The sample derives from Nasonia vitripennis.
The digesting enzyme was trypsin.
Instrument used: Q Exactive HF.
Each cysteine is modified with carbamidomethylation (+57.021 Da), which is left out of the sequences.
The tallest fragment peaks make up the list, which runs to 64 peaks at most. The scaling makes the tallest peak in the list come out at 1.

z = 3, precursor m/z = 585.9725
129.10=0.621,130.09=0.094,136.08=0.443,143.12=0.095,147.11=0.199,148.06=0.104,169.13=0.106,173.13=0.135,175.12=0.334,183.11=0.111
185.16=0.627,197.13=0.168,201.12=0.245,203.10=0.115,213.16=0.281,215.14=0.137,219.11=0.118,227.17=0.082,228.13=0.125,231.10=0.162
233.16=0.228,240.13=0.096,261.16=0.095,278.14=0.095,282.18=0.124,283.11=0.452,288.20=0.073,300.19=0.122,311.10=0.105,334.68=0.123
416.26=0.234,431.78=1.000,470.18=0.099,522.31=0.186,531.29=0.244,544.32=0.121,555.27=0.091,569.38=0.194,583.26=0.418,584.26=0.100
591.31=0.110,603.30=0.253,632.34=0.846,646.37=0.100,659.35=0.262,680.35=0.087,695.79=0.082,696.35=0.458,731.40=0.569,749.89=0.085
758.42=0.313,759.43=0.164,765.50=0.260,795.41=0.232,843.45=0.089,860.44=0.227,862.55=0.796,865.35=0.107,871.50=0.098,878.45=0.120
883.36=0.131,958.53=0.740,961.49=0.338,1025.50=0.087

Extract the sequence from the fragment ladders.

Precursor at m/z 585.9725 and 3+, hence neutral mass 1754.896 Da.

The y-ion series, read from the C-terminus, with a start of 19.018 (water plus a proton):
y1 175.12: +156.10 = R
y2 288.20: +113.08 = L/I
y3 416.26: +128.06 = Q
y4 531.29: +115.03 = D
y5 632.34: +101.05 = T
y6 731.40: +99.06 = V
y7 860.44: +129.04 = E
y8 961.49: +101.05 = T
The whole peptide (MH+) lies 794.41 above the last y ion, matching a gap, not read here

b ladder as read from the N-terminus, with a proton (1.007) as the base:
b(n) 470.18: +469.17 = a gap, not read here
b(n) 583.26: +113.08 = L/I
b(n) 696.35: +113.09 = L/I
b(n) 795.41: +99.06 = V
b(n) 1025.50: +230.09 = a gap, perhaps E + T, or M + V

That gives {469.17}LLVTEVTDQLR; these steps do not settle the rest. Mass does not tell L from I, so L stands for either.

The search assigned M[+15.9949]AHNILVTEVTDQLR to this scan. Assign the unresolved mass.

469.17: M[+15.9949]AHN, 469.174 by calculation
Its calculated mass is 1754.899 Da, and the precursor gives 1754.896.

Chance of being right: 0.99
Annotation:
175.12,y1
288.20,y2
416.26,y3
531.29,y4
632.34,y5
731.40,y6
860.44,y7
961.49,y8
470.18,b4
583.26,b5
696.35,b6
795.41,b7
1025.50,b9
878.45,b8-H2O
555.27,a5